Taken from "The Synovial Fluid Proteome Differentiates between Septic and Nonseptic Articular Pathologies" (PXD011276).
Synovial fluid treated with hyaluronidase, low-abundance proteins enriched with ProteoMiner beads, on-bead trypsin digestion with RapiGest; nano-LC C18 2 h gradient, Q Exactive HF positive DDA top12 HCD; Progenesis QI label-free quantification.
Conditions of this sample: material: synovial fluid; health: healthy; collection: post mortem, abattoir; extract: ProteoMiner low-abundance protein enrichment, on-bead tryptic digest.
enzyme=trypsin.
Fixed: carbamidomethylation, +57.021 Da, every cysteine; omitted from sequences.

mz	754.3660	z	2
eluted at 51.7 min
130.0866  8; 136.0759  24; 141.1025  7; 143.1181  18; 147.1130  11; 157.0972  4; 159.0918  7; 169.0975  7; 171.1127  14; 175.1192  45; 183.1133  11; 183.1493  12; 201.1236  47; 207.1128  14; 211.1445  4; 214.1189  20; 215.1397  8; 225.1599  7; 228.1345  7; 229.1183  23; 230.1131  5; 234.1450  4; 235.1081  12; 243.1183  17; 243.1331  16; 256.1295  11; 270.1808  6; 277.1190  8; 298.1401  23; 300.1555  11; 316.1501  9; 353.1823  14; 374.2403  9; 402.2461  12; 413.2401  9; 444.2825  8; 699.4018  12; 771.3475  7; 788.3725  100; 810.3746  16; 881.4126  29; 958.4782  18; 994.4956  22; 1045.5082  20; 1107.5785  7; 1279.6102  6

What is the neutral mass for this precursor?
Subtract 1.00728 from the m/z and multiply the result by 2: 1506.717 Da.

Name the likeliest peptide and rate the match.
DLSFSGIPCEGGLR
Confidence in the match: 99%

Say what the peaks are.
| m/z | ion |
|---|---|
| 143.1181 | int GI-CO |
| 171.1127 | int GI |
| 175.1192 | y1+ |
| 183.1493 | int IP-CO |
| 201.1236 | a2+ |
| 207.1128 | int SF-CO |
| 211.1445 | int IP |
| 228.1345 | int GGL |
| 229.1183 | b2+ |
| 235.1081 | int SF |
| 298.1401 | b3-H2O+ |
| 316.1501 | b3+ |
| 402.2461 | y4+ |
| 771.3475 | y7-NH3+ |
| 788.3725 | y7+ |
| 958.4782 | y9+ |
| 1045.5082 | y10+ |
| 1279.6102 | y12+ |

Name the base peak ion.
The identity of the m/z 788.3725 peak is y7+: the last 7 residues (PCEGGLR), charge 1+.

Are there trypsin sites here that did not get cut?
Zero missed sites.

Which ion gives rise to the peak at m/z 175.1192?
The signal at m/z 175.1192 corresponds to y1+, namely the last residue (R), charge 1+.